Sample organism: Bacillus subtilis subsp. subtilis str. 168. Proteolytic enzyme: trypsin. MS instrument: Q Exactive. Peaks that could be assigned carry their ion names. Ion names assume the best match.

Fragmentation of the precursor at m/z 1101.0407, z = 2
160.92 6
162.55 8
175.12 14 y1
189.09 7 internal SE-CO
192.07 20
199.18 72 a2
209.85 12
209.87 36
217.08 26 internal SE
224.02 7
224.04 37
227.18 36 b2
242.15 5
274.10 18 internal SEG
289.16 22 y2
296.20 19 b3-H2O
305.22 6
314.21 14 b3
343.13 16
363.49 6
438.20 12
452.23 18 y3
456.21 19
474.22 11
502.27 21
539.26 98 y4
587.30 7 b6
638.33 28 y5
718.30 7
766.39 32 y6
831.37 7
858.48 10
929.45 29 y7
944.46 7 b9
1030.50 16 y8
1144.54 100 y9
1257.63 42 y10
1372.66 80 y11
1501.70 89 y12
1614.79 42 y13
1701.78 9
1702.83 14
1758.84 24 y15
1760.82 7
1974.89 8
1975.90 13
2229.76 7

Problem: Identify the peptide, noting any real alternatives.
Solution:
  LISEGSLEDINTYQVSYNR, firm

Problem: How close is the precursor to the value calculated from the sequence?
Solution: With a calculated m/z of 1101.0397, the error comes to +0.9 ppm.

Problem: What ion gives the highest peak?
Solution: The peak at m/z 1144.54 is the ion y9, which here means the last 9 residues (NTYQVSYNR), charge 1+.

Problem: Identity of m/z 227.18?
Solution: The ion at m/z 227.18 is b2, corresponding to the first 2 residues (LI), charge 1+.

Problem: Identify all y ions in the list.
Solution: y1, y2, y3, y4, y5, y6, y7, y8, y9, y10, y11, y12, y13 and y15.